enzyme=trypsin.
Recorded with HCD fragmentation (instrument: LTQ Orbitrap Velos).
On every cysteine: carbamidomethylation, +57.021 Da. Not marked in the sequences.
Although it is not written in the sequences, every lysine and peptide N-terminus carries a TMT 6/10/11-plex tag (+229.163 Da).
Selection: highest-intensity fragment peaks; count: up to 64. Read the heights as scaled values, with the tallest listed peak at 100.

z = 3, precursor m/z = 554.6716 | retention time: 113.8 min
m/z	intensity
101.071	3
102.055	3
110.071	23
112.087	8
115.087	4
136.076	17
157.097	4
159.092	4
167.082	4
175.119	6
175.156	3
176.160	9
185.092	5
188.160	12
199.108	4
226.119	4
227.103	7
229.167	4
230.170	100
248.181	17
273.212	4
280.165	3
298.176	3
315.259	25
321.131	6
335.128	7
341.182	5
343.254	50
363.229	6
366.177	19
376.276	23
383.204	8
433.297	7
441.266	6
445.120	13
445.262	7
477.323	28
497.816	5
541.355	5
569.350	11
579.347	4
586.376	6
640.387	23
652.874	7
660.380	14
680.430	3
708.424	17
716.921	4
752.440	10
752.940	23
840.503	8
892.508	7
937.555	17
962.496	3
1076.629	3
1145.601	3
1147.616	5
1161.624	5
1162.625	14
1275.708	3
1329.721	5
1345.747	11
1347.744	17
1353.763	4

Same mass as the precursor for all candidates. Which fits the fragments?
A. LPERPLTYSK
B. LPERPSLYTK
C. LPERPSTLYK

B, sequence LPERPSLYTK.

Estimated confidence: high
Interpreted peaks:
  376.28 y1+
  477.32 y2+
  640.39 y3+
  840.50 y5+
  937.56 y6+
  660.38 y9++
  343.25 b1+
  569.35 b3+
  363.23 b4++
  1076.63 y7-NH3+
  708.42 b4-NH3+
  892.51 b6-NH3+
  315.26 a1+
  541.36 a3+
  280.17 int. PSL-H2O
  298.18 int. PSL
  383.20 int. PER
  102.06 Imm-E
  112.09 Imm-R-NH3
  136.08 Imm-Y
  230.17 intact tag